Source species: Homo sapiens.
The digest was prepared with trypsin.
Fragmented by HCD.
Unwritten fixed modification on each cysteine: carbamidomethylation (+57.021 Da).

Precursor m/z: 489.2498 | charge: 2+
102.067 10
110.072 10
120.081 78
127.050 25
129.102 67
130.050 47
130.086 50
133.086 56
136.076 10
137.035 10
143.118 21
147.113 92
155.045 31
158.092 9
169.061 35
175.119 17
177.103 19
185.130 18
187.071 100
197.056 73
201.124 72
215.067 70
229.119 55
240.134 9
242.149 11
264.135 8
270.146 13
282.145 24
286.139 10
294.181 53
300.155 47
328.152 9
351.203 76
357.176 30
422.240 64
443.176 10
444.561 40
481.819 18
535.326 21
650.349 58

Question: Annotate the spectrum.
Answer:
147.113 y1 +K
294.181 y2 +F
351.203 y3 +G
422.240 y4 +A
535.326 y5 +L
650.349 y6 +D
215.067 b2 +[+42.0106]-DG
328.152 b3 +I
443.176 b4 +D
129.102 y1-H2O
130.086 y1-NH3
197.056 b2-H2O
130.050 a1
187.071 a2
300.155 a3
185.130 int LA
201.124 int ID-CO
229.119 int ID
242.149 int LAG
286.139 int GID
357.176 int DLAG
120.081 imm. F

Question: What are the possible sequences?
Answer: [+42.0106]-DGIDLAGFK
Reliability: very high

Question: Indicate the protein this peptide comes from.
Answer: Collagen alpha-1(XIV) chain (COL14A1, Q05707), residues 1223 to 1231.

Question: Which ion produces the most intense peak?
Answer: Assignment for m/z 187.071: a2, i.e. the first 2 residues (DG), charge 1+, minus CO.